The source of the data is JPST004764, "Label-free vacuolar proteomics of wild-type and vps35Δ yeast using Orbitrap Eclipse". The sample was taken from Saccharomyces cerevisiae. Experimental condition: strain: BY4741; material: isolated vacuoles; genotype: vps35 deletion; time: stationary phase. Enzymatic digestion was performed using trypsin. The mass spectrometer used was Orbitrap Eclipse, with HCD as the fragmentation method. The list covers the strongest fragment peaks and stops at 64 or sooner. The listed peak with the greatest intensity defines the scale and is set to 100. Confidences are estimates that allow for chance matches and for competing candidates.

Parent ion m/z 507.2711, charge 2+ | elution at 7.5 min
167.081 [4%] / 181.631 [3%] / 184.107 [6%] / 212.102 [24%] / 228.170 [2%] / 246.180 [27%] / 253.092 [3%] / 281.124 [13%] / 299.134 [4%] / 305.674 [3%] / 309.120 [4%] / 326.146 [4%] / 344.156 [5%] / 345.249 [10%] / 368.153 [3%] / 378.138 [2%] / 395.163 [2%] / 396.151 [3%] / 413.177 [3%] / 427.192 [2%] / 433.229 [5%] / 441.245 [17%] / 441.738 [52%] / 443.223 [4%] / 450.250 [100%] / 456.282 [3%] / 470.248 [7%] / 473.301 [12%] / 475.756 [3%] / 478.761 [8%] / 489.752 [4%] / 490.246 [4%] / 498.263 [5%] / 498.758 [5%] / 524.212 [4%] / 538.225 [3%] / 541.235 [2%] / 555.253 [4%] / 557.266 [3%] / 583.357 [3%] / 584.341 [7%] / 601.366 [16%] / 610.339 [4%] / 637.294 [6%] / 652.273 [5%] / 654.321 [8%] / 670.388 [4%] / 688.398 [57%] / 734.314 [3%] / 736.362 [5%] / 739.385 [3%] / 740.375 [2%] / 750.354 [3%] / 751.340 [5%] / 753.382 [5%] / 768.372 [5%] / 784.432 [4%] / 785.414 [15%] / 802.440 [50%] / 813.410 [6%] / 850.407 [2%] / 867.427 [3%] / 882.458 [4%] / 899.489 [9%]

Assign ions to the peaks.
246.180 [y2] | 345.249 [y3] | 601.366 [y5] | 688.398 [y6] | 802.440 [y7] | 899.489 [y8] | 450.250 [y8^2] | 478.761 [y9^2] | 212.102 [b3] | 326.146 [b4] | 413.177 [b5] | 541.235 [b6] | 867.427 [b9] | 228.170 [y2-H2O] | 456.282 [y4-NH3] | 584.341 [y5-NH3] | 670.388 [y6-H2O] | 784.432 [y7-H2O] | 785.414 [y7-NH3] | 882.458 [y8-NH3] | 441.245 [y8-H2O^2] | 441.738 [y8-NH3^2] | 470.248 [y9-NH3^2] | 309.120 [b4-NH3] | 395.163 [b5-H2O] | 396.151 [b5-NH3] | 524.212 [b6-NH3] | 652.273 [b7-NH3] | 750.354 [b8-H2O] | 751.340 [b8-NH3] | 850.407 [b9-NH3] | 184.107 [a3] | 498.263 [parent-H2O^2] | 498.758 [parent-NH3^2] | 281.124 [internal PNS-H2O] | 299.134 [internal PNS] | 344.156 [internal SQQ] | 427.192 [internal PNSQ] | 443.223 [internal SQQV] | 555.253 [internal PNSQQ] | 654.321 [internal PNSQQV]

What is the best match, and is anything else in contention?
{"GGPNSQQVVK": "99%"}